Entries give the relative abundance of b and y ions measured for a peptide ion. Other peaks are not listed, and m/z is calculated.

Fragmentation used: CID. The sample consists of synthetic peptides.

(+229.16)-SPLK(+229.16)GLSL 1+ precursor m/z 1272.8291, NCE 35
527.34: 50 [b3]
746.50: 130 [y5]
859.58: 20 [y6]
884.60: 480 [b4]
941.62: 330 [b5]
956.63: 999 [y7]
1054.70: 569 [b6]
1141.73: 390 [b7]

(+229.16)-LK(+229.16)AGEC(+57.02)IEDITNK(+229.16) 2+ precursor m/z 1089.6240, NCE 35
343.25: 40 [b1]
376.28: 110 [y1]
474.76: 10 [y6²⁺]
490.32: 170 [y2]
559.33: 30 [b6²⁺]
591.37: 230 [y3]
615.87: 30 [b7²⁺]
680.39: 20 [b8²⁺]
700.51: 320 [b2]
704.45: 889 [y4]
737.90: 200 [b9²⁺]
771.55: 160 [b3]
794.44: 60 [b10²⁺]
819.48: 230 [y5]
828.57: 80 [b4]
844.97: 10 [b11²⁺]
901.99: 50 [b12²⁺]
918.50: 290 [y12²⁺]
948.52: 140 [y6]
957.61: 310 [b5]
1061.60: 90 [y7]
1117.64: 60 [b6]
1221.63: 180 [y8]
1230.73: 140 [b7]
1350.68: 30 [y9]
1359.77: 290 [b8]
1407.70: 220 [y10]
1474.80: 999 [b9]
1478.74: 220 [y11]
1587.88: 160 [b10]
1688.93: 90 [b11]
1802.97: 120 [b12]
1835.99: 80 [y12]

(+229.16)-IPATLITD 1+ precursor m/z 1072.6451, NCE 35
343.25: 200 [b1]
440.31: 10 [b2]
511.34: 90 [b3]
612.39: 230 [b4]
725.48: 649 [b5]
730.40: 579 [y7]
838.56: 999 [b6]
939.61: 549 [b7]

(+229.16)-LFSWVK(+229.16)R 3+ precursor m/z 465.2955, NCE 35
175.12: 230 [y1]
266.69: 50 [y2²⁺]
316.23: 50 [y3²⁺]
343.25: 110 [b1]
409.27: 70 [y4²⁺]
452.78: 50 [y5²⁺]
490.32: 120 [b2]
526.32: 260 [y6²⁺]
532.38: 30 [y2]
577.35: 300 [b3]
610.38: 999 [b6²⁺]
763.43: 210 [b4]
862.50: 40 [b5]

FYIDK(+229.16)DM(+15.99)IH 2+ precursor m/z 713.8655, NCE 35
269.16: 150 [y2]
311.14: 120 [b2]
416.20: 180 [y3]
424.22: 70 [b3]
444.74: 500 [y5²⁺]
502.26: 529 [y6²⁺]
506.27: 70 [b6²⁺]
531.22: 190 [y4]
539.25: 110 [b4]
558.80: 629 [y7²⁺]
579.79: 160 [b7²⁺]
636.33: 480 [b8²⁺]
640.33: 669 [y8²⁺]
888.48: 180 [y5]
896.51: 140 [b5]
1003.51: 190 [y6]
1011.53: 450 [b6]
1116.59: 50 [y7]
1158.57: 250 [b7]
1271.65: 999 [b8]
1279.66: 20 [y8]

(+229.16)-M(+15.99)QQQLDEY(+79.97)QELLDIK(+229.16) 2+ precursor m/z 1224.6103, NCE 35
376.28: 270 [y1]
377.21: 70 [b1]
489.36: 999 [y2]
505.26: 70 [b2]
604.39: 340 [y3]
633.32: 70 [b3]
717.47: 210 [y4]
730.37: 30 [y9²⁺]
761.38: 170 [b4]
787.88: 30 [y10²⁺]
830.55: 250 [y5]
844.42: 20 [y11²⁺]
874.47: 190 [b5]
908.45: 90 [y12²⁺]
959.60: 100 [y6]
972.48: 120 [y13²⁺]
989.49: 649 [b6]
1036.51: 100 [y14²⁺]
1087.66: 110 [y7]
1118.53: 260 [b7]
1330.69: 220 [y8]
1361.56: 210 [b8]
1459.73: 330 [y9]
1489.62: 70 [b9]
1574.76: 300 [y10]
1618.67: 120 [b10]
1687.84: 170 [y11]
1731.75: 100 [b11]
1815.90: 40 [y12]
1844.83: 210 [b12]
1943.96: 40 [y13]
1959.86: 500 [b13]

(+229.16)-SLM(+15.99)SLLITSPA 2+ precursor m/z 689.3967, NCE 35
274.14: 103 [y3]
375.19: 103 [y4]
488.27: 172 [y5]
601.36: 207 [y6]
664.35: 34 [b4]
777.44: 103 [b5]
890.52: 276 [b6]
948.51: 34 [y9]
1003.61: 379 [b7]
1104.65: 241 [b8]
1191.69: 999 [b9]

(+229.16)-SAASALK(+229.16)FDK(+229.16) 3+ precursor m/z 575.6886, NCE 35
188.64: 20 [y1²⁺]
317.20: 80 [b1]
376.28: 809 [y1]
388.24: 90 [b2]
459.28: 90 [b3]
491.30: 110 [y2]
498.32: 170 [y4²⁺]
544.35: 480 [b7²⁺]
546.31: 110 [b4]
554.86: 150 [y5²⁺]
590.38: 80 [y6²⁺]
617.35: 220 [b5]
633.89: 200 [y7²⁺]
638.37: 210 [y3]
669.41: 230 [y8²⁺]
675.40: 999 [b9²⁺]
704.93: 290 [y9²⁺]
730.43: 100 [b6]
995.63: 30 [y4]
1108.71: 10 [y5]

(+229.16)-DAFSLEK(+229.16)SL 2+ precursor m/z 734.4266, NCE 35
345.20: 579 [b1]
416.23: 370 [b2]
562.33: 50 [y8²⁺]
563.30: 460 [b3]
576.39: 629 [y3]
625.36: 999 [b7²⁺]
650.33: 340 [b4]
668.88: 799 [b8²⁺]
705.43: 410 [y4]
763.42: 200 [b5]
818.52: 280 [y5]
892.46: 649 [b6]
905.55: 789 [y6]
1052.62: 519 [y7]
1123.66: 759 [y8]

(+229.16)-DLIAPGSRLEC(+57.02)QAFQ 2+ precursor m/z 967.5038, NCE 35
294.14: 10 [y2]
345.20: 310 [b1]
458.28: 280 [b2]
493.24: 10 [y4]
520.31: 40 [b8²⁺]
569.77: 20 [y9²⁺]
571.37: 470 [b3]
641.37: 90 [b10²⁺]
642.40: 519 [b4]
653.27: 10 [y5]
721.39: 50 [b11²⁺]
739.46: 20 [b5]
785.42: 300 [b12²⁺]
795.41: 30 [y14²⁺]
796.48: 40 [b6]
820.93: 599 [b13²⁺]
883.51: 20 [b7]
894.47: 999 [b14²⁺]
895.40: 90 [y7]
1039.61: 30 [b8]
1051.50: 20 [y8]
1138.53: 30 [y9]
1152.69: 30 [b9]
1195.55: 90 [y10]
1281.74: 70 [b10]
1292.61: 749 [y11]
1363.64: 410 [y12]
1476.73: 110 [y13]
1569.83: 20 [b12]
1589.81: 200 [y14]
1640.86: 50 [b13]
1787.93: 20 [b14]

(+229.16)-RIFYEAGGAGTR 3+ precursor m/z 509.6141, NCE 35
175.12: 150 [y1]
193.64: 90 [b1²⁺]
202.62: 10 [y4²⁺]
250.18: 30 [b2²⁺]
259.64: 50 [y6²⁺]
276.17: 30 [y2]
295.16: 10 [y7²⁺]
323.72: 100 [b3²⁺]
333.19: 160 [y3]
386.27: 40 [b1]
404.23: 120 [y4]
405.25: 210 [b4²⁺]
441.21: 20 [y9²⁺]
461.25: 360 [y5]
469.77: 999 [b5²⁺]
499.36: 30 [b2]
505.29: 40 [b6²⁺]
518.27: 679 [y6]
533.80: 200 [b7²⁺]
562.31: 490 [b8²⁺]
571.29: 60 [y11²⁺]
589.31: 949 [y7]
597.83: 370 [b9²⁺]
626.34: 759 [b10²⁺]
646.42: 50 [b3]
676.86: 360 [b11²⁺]
718.35: 250 [y8]
809.49: 30 [b4]
881.41: 70 [y9]
938.53: 70 [b5]
1009.57: 20 [b6]
1028.48: 30 [y10]
1123.61: 20 [b8]
1141.56: 20 [y11]
1251.67: 10 [b10]

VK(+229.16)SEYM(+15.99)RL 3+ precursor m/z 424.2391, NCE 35
132.10: 40 [y1]
218.12: 20 [y3²⁺]
229.17: 90 [b2²⁺]
272.69: 70 [b3²⁺]
288.20: 60 [y2]
299.65: 120 [y4²⁺]
337.21: 230 [b4²⁺]
364.18: 50 [y5²⁺]
407.69: 899 [y6²⁺]
418.74: 80 [b5²⁺]
435.24: 140 [y3]
457.33: 999 [b2]
492.26: 10 [b6²⁺]
544.37: 130 [b3]
570.31: 699 [b7²⁺]
586.32: 260 [y7²⁺]
598.30: 819 [y4]
673.41: 60 [b4]
727.34: 50 [y5]
814.38: 140 [y6]

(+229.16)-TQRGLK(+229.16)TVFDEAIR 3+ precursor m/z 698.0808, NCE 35
359.24: 70 [y3]
459.28: 10 [b2]
488.28: 300 [y4]
571.87: 50 [b6²⁺]
603.31: 20 [y5]
615.38: 20 [b3]
622.40: 40 [b7²⁺]
654.38: 30 [y9²⁺]
671.93: 90 [b8²⁺]
672.40: 30 [b4]
710.92: 10 [y10²⁺]
739.43: 50 [y11²⁺]
745.47: 30 [b9²⁺]
750.38: 30 [y6]
785.48: 10 [b5]
802.98: 999 [b10²⁺]
817.48: 10 [y12²⁺]
849.45: 10 [y7]
867.50: 210 [b11²⁺]
881.51: 30 [y13²⁺]
903.02: 220 [b12²⁺]
950.49: 60 [y8]
959.56: 220 [b13²⁺]